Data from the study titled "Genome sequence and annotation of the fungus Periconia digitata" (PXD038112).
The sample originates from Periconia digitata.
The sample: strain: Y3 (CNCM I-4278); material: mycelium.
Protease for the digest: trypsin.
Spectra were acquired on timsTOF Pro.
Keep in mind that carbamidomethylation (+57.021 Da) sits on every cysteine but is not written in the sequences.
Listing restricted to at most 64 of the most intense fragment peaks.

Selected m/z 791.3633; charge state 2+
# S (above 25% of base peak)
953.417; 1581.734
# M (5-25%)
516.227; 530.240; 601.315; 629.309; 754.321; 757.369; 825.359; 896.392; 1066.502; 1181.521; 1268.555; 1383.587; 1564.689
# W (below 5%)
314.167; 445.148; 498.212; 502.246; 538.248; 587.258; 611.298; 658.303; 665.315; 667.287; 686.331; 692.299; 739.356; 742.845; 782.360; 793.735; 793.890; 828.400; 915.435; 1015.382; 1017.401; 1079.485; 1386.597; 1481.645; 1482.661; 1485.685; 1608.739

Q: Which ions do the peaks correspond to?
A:
538.248	y4
667.287	y5
754.321	y6
825.359	y7
896.392	y8
953.417	y9
1066.502	y10
1181.521	y11
1268.555	y12
1383.587	y13
692.299	y13^2+
1482.661	y14
314.167	b3
516.227	b5
629.309	b6
686.331	b7
757.369	b8
828.400	b9
915.435	b10
498.212	b5-18
611.298	b6-18
739.356	b8-18
601.315	a6
782.360	prec-18^2+

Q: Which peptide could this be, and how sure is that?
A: VVDSDIGAASEEFDK
Est. probability: 99%

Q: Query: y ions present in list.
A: y4, y5, y6, y7, y8, y9, y10, y11, y12, y13 and y14.

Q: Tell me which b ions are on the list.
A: b3, b5, b6, b7, b8, b9 and b10.

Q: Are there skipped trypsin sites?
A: There are none.

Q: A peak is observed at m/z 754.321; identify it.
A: That peak, m/z 754.321, is y6: the last 6 residues (SEEFDK), charge 1+.